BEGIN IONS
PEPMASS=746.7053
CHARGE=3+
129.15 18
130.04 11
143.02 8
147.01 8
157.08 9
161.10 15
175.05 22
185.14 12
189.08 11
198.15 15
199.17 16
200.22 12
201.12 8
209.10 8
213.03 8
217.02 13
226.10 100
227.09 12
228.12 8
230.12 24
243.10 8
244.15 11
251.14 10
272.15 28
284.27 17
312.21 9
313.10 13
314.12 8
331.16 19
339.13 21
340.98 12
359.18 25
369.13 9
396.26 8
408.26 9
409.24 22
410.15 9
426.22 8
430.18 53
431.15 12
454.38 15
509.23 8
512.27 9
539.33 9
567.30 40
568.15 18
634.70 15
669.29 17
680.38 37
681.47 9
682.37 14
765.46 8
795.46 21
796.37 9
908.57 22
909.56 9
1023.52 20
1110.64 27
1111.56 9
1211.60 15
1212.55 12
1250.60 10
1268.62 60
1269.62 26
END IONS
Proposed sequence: TSPQLSENLGTSDLDLHASPR
Conf.: 0.99
Lower-ranked matches: -
PTMs: none
Chemical formula: C93H152N28O36
Backbone bonds with an ion: 13 of 20
From protein: Rho GTPase-activating protein 21 (Arhgap21, A0A8I6GDA1)
Species: Rattus norvegicus
Order not fixed by the main ion series: T1-S2, P3-L9
Matched peaks: 157.08 y1-18; 161.10 a2; 175.05 y1; 189.08 b2; 272.15 y2; 284.27 y5(2+); 359.18 y3; 396.26 b4-18; 430.18 y4; 431.15 y4 13C; 509.23 b5-18; 512.27 y9(2+); 567.30 y5; 568.15 y5 13C; 634.70 y12(2+); 680.38 y6; 681.47 y6 13C; 682.37 y13-18(2+); 795.46 y7; 796.37 y7 13C; 908.57 y8; 909.56 y8 13C; 1023.52 y9; 1110.64 y10; 1111.56 y10 13C; 1211.60 y11; 1212.55 y11 13C; 1250.60 y12-18; 1268.62 y12; 1269.62 y12 13C

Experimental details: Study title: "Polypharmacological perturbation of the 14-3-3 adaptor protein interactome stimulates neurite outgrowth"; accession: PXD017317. Species sampled: Rattus norvegicus. The study asks how semisynthetic fusicoccin-A derivatives, which promote neurite outgrowth, change the 14-3-3 protein interactome in neurons. Lysates of cultured rat cortical neurons were pulled down with GST-14-3-3 epsilon (wild type or the K49E binding mutant) in the presence of fusicoccin-A, FC-NCPC or ethanol vehicle, and the bound proteins were identified by LC-MS/MS. Experimental condition: material: cortical neuron lysate; time: 7 days in vitro; extract: GST-14-3-3 epsilon pull-down. Digestion protease: trypsin. Acquisition was done on Orbitrap Fusion. MS2 resolution: low (0.5 m/z tolerance).